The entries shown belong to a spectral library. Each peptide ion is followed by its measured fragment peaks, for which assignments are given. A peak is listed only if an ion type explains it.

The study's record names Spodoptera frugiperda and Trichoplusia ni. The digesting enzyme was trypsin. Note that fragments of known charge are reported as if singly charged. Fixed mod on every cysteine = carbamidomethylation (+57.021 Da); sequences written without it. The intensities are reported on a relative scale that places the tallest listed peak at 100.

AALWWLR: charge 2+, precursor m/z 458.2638
143.082	12	b2+
158.093	1	y1-NH3+
159.092	14	imm(W)
175.119	13	y1+
256.166	4	b3+
271.177	3	y2-NH3+
272.176	10	int. LW-CO
288.204	7	y2+
300.171	8	int. LW
345.171	2	int. WW-CO
373.167	3	int. WW
442.245	2	b4+
474.283	59	y3+
486.251	2	int. LWW
643.337	7	y4-NH3+
660.363	100	y4+
756.417	1	y5-NH3+
773.447	45	y5+
844.484	11	y6+
Confidence: 99%

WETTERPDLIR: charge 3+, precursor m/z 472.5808
158.093	1	y1-NH3+
159.092	24	imm(W)
175.120	11	y1+
185.093	2	int. PD-CO
213.087	2	int. PD
271.179	1	y2-NH3+
288.134	2	a2+
316.132	2	b2+
401.287	14	y3+
541.801	2	y9-H2O++
613.369	12	y5+
752.442	1	y6-NH3+
769.467	7	y6+
898.512	6	y7+
982.532	1	y8-NH3+
999.558	16	y8+
1100.606	80	y9+
1211.641	40	y10-H2O+
1229.649	100	y10+
Confidence: 99%